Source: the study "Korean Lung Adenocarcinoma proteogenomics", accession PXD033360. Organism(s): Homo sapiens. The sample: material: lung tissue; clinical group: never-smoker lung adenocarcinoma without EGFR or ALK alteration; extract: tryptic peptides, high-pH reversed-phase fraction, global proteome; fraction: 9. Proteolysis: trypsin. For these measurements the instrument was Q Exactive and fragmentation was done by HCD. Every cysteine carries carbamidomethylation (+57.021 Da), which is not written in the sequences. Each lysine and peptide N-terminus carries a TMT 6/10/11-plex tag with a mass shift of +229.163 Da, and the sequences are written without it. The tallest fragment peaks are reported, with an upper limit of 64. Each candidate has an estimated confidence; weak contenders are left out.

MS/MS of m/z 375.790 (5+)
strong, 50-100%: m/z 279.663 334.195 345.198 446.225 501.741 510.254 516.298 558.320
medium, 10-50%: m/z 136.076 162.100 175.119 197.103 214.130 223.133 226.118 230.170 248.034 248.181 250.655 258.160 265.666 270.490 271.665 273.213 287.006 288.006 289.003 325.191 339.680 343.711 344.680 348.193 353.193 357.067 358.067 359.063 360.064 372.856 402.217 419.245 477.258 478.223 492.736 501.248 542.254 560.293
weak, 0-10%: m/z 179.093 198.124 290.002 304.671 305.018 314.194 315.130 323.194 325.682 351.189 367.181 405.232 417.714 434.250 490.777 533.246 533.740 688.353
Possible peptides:
* DGRHPQGEQM[Oxidation]YRR 0.99
Modified residues: oxidation on M10 | Calculated mass: 1873.9169 Da | Share of listed intensity explained: 43% | Bond coverage: 7 of 12 | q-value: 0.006 | Species: Homo sapiens
Fragment annotation: 136.076 = Y immonium, 175.119 = y1+, 230.170 = whole tag, 279.663 = b3++, 314.194 = y2-NH3+, 315.130 = int. QGE, 339.680 = b4-NH3++, 345.198 = b1+, 348.193 = b4++, 351.189 = int. GRH, 402.217 = b2+, 446.225 = y7-CH4SO++, 477.258 = y3-NH3+, 478.223 = y7++, 510.254 = y8-CH4SO++, 533.246 = y8-H2O++, 533.740 = y8-NH3++, 542.254 = y8++, 558.320 = b3+